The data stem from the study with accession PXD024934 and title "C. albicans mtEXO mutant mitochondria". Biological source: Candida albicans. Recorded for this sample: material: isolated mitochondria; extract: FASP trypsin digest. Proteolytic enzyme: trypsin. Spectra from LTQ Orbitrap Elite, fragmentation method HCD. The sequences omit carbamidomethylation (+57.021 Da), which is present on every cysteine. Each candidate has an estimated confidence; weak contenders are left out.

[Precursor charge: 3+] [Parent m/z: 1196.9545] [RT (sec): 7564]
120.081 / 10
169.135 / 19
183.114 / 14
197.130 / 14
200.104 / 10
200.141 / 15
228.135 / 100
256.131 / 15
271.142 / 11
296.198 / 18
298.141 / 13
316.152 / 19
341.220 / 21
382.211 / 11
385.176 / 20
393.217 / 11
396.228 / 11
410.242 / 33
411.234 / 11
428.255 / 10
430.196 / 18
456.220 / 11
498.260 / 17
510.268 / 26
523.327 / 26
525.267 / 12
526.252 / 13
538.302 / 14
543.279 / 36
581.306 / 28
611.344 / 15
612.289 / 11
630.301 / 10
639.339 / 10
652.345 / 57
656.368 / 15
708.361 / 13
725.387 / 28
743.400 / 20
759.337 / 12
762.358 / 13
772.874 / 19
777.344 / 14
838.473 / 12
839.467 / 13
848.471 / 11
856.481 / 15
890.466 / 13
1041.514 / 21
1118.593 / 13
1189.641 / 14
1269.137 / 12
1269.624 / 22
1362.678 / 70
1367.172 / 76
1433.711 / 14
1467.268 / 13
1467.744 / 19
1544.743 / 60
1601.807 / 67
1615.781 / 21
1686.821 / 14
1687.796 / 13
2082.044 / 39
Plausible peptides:
1. LNISDISLPVGGAQAAPVAQAAPAEEEVKEEVEEK [90%]
Elemental formula: C155H254N40O57 | Calculated monoisotopic mass: 3587.8207 Da | Bond coverage: 14 of 34 | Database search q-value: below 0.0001 | Protein's organism: Candida albicans | Observed mass: 3587.842 Da
Peak identities: 169.135 (internal PV-CO), 197.130 (internal PV), 200.104 (internal AQ), 200.141 (a2), 228.135 (b2), 271.142 (internal AQA), 298.141 (internal PAE), 316.152 (internal ISD), 341.220 (b3), 382.211 (internal PVGGA), 396.228 (internal PVAQ), 410.242 (b4-H2O), 411.234 (b4-NH3), 428.255 (b4), 430.196 (internal NISD), 510.268 (internal PVGGAQ), 525.267 (b5-H2O), 526.252 (b5-NH3), 538.302 (internal PVAQAA), 543.279 (b5), 639.339 (b6-NH3), 656.368 (b6), 725.387 (b7-H2O), 743.400 (b7), 762.358 (y6), 772.874 (y13++), 838.473 (b8-H2O), 839.467 (b8-NH3), 856.481 (b8), 890.466 (y7), 1041.514 (y19++), 1269.137 (y25++), 1367.172 (y27++), 1467.268 (y29++), 1544.743 (y13), 1615.781 (y14), 1686.821 (y15), 2082.044 (y19)